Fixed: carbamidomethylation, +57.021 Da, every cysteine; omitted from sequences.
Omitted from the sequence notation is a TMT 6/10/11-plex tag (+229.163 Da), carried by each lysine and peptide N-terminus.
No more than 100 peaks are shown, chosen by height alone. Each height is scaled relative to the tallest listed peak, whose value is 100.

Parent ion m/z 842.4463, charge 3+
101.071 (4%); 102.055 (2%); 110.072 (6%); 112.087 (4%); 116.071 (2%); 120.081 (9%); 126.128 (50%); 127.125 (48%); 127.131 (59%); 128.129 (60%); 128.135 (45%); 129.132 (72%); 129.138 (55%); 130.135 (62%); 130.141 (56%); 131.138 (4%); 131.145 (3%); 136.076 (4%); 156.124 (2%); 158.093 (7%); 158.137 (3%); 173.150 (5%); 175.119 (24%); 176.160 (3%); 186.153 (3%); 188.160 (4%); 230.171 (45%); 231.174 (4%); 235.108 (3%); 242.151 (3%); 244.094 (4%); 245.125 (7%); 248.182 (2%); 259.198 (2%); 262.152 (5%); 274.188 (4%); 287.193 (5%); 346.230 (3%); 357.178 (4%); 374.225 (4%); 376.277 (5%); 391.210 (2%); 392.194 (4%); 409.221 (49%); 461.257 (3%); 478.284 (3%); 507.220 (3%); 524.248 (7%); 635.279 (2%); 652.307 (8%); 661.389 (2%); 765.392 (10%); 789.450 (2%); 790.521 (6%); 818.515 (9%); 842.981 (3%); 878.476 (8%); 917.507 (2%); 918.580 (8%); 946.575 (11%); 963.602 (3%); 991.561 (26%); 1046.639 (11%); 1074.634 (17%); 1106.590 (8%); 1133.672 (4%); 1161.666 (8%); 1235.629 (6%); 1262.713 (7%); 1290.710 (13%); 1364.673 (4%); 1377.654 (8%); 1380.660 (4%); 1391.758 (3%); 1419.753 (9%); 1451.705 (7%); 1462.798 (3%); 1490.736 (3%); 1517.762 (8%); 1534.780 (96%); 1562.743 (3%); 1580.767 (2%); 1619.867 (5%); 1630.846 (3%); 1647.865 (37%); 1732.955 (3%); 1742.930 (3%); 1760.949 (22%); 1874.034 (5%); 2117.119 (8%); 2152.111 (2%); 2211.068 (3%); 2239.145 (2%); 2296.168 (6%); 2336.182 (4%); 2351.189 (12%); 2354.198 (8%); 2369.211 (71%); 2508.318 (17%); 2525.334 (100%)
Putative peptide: GSSKQQSEEDLLLQDFSR
Probability: 99%
Other possibilities: nothing close
Formula: C102[13C]8H179N27[15N]2O38
Calculated mass: 2524.3175 Da
Share of listed intensity explained: 86%
Bonds covered: 17 of 17
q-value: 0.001
Taxon: Homo sapiens
Fragment ions: precursor (2525.334), b10 (1534.780), reporter (129.132), reporter (130.135), reporter (128.129), reporter (127.131), reporter (130.141), reporter (129.138), reporter (126.128), y3 (409.221), reporter (127.125), intact tag (230.171), reporter (128.135), b11 (1647.865), y8 (991.561), y1 (175.119), b12 (1760.949), b6 (1074.634), b8 (1290.710), b5 (946.575), a6 (1046.639), y6 (765.392), b9 (1419.753), F immonium (120.081), b4 (818.515), y7 (878.476), a5 (918.580), b7 (1161.666), y9 (1106.590), y5 (652.307), b15 (2117.119), b10-NH3 (1517.762), y2-NH3 (245.125), a8 (1262.713), y12 (1451.705), y4 (524.248), y1-NH3 (158.093), y10 (1235.629), a4 (790.521), b13 (1874.034), b1 (287.193), y2 (262.152), a11 (1619.867), a7 (1133.672), internal QD (244.094), internal LQD (357.178), b2 (374.225), R-NH3 immonium (112.087), y3-NH3 (392.194), y11 (1364.673), reporter (131.138), Q immonium (101.071), intact tag iso1 (231.174), a9 (1391.758), internal FS (235.108), b11-NH3 (1630.846), a12 (1732.955), b12-H2O (1742.930), a2 (346.230), reporter (131.145), y13-NH3 (1562.743), b3 (461.257), internal LQ (242.151), y4-NH3 (507.220), y16 (2152.111), y3-H2O (391.210), y5-NH3 (635.279), E immonium (102.055), a1 (259.198), y17 (2239.145)

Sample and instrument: Taxon: Homo sapiens. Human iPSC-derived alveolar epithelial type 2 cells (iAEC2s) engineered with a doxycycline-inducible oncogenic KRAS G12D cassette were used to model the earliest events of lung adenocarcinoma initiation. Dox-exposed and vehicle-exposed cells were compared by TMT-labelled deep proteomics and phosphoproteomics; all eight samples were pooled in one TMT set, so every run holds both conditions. The sample: strain: iPSC line with NKX2-1 GFP and SFTPC tdTomato reporters; material: iPSC-derived alveolar epithelial type 2 cells; genotype: doxycycline-inducible KRAS G12D in AAVS1; extract: whole proteome; tmt mix: doxycycline vs vehicle. Proteins were proteolysed with trypsin. The measurements were made on Q Exactive HF-X. Fragments with a clear isotope pattern were recalculated as singly charged ions.